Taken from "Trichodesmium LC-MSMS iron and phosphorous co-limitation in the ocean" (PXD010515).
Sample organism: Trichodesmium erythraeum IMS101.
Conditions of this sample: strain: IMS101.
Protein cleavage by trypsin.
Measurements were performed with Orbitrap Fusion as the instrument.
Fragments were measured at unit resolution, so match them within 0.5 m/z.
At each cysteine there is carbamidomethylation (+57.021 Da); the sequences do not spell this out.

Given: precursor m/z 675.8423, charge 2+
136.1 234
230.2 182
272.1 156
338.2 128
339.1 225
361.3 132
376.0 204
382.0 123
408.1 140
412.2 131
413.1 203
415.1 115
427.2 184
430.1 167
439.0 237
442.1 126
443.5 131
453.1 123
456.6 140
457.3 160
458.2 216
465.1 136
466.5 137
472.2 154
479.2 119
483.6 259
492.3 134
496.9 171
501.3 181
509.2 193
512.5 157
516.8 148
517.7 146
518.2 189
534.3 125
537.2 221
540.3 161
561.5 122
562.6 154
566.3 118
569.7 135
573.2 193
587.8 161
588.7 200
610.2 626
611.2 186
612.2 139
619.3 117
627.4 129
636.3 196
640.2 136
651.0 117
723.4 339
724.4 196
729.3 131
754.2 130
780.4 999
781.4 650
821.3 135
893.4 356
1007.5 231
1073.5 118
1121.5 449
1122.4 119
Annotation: y_3 376.0; y_5 610.2; y_6 723.4; y_7 780.4; y_8 893.4; y_9 1007.5; y_10 1121.5; y_10^2 561.5; b_2 230.2; b_4 458.2; a_4 430.1; Y immonium 136.1; y_5 13C 611.2; y_7 13C 781.4; y_10 13C 1122.4
Candidate sequences: {"TQNNLGLAYSNR": "50%", "TQNNLGIAYSNR": "50%"}
Measured neutral mass: 1349.670 Da